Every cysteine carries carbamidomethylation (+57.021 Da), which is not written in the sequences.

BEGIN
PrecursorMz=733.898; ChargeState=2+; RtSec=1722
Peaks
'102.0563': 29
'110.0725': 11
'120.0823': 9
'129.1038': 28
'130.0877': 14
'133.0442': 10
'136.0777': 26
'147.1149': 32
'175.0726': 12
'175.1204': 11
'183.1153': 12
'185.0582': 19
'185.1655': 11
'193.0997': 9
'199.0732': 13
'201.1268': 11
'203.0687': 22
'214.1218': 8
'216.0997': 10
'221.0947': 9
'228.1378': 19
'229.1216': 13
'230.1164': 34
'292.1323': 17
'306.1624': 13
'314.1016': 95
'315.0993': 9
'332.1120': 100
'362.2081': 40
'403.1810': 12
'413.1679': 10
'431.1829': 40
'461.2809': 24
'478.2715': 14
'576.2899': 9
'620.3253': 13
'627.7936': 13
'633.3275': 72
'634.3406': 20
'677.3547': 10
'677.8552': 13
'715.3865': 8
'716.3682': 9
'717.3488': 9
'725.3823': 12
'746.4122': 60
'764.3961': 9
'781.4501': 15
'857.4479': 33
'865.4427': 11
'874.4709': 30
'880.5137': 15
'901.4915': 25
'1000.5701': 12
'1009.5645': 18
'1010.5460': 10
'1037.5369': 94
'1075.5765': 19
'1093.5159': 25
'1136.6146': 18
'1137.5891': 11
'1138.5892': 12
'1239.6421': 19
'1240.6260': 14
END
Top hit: INTEEVFRPYAK (99%)
Modifications: none
Molecular formula: C67H103N17O20
Calculated mass: 1465.7565 Da
Protein's organism: Homo sapiens
Precursor neutral mass: 1465.781 Da
Termini: one end was not made by the enzyme
Order taken from the database: F7-R8, P9-A11
What each peak is: 102.0563 imm(E), 120.0823 imm(F), 129.1038 y(1)-H2O, 130.0877 y(1)-NH3, 136.0777 imm(Y), 147.1149 y(1), 201.1268 y(2)-NH3, 228.1378 b(2), 478.2715 y(4), 620.3253 y(10) 2+, 677.3547 y(11) 2+, 677.8552 y(11) 2+ isotope, 725.3823 p-NH3 2+, 781.4501 y(6), 880.5137 y(7), 1009.5645 y(8), 1138.5892 y(9), 1239.6421 y(10)

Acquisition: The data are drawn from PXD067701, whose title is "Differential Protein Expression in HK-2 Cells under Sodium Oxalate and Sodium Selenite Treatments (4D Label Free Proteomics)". Organism: Homo sapiens. The sample: strain: HK-2; material: cells; treatment: sodium oxalate. The sample was digested using trypsin. MS instrument: Q Exactive | fragmentation: HCD.